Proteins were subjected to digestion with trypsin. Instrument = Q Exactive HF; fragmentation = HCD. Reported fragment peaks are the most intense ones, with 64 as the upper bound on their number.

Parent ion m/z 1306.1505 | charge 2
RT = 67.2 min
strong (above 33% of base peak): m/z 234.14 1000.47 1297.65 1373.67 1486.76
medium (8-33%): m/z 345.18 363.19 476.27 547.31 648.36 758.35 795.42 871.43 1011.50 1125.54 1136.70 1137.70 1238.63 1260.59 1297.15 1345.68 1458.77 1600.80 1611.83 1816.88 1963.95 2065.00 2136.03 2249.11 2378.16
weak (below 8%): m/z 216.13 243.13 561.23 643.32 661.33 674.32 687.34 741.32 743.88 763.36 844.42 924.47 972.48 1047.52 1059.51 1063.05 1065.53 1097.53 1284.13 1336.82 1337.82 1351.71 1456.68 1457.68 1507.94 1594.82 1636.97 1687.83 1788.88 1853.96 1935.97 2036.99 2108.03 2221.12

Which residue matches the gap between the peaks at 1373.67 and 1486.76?
Gap: 113.09 | Match: leucine or isoleucine (L/I) | Residue mass: 113.08

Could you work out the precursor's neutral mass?
First m/z − 1.00728, then × 2: 2610.286 Da.

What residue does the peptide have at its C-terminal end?
That is lysine (K).

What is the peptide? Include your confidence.
[-17.0265]-QVFERDLEPYIINSEFTALESK 0.99

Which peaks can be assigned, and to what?
216.13 (y2-H2O+), 234.14 (y2+), 243.13 (int. LE), 345.18 (y3-H2O+), 363.19 (y3+), 476.27 (y4+), 547.31 (y5+), 643.32 (b5+), 648.36 (y6+), 687.34 (b11++), 741.32 (b6-NH3+), 743.88 (b12++), 758.35 (b6+), 795.42 (y7+), 844.42 (b14++), 871.43 (b7+), 924.47 (y8+), 972.48 (a8+), 1000.47 (b8+), 1011.50 (y9+), 1059.51 (b18-H2O++), 1063.05 (y18++), 1097.53 (b9+), 1125.54 (y10+), 1238.63 (y11+), 1260.59 (b10+), 1297.15 (p-H2O++), 1297.65 (p-NH3++), 1345.68 (a11+), 1351.71 (y12+), 1373.67 (b11+), 1458.77 (a12+), 1486.76 (b12+), 1600.80 (b13+), 1611.83 (y14+), 1687.83 (b14+), 1788.88 (a15+), 1816.88 (b15+), 1853.96 (y16+), 1963.95 (b16+), 2036.99 (a17+), 2065.00 (b17+), 2108.03 (a18+), 2136.03 (b18+), 2221.12 (a19+), 2249.11 (b19+), 2378.16 (b20+)

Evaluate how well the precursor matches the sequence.
+0.4 ppm, based on a calculated m/z of 1306.1500.

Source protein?
Phycobiliprotein ApcE (apcE, Q55544), residues 745 to 766.

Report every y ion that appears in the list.
y2, y3, y4, y5, y6, y7, y8, y9, y10, y11, y12, y14, y16 and y18.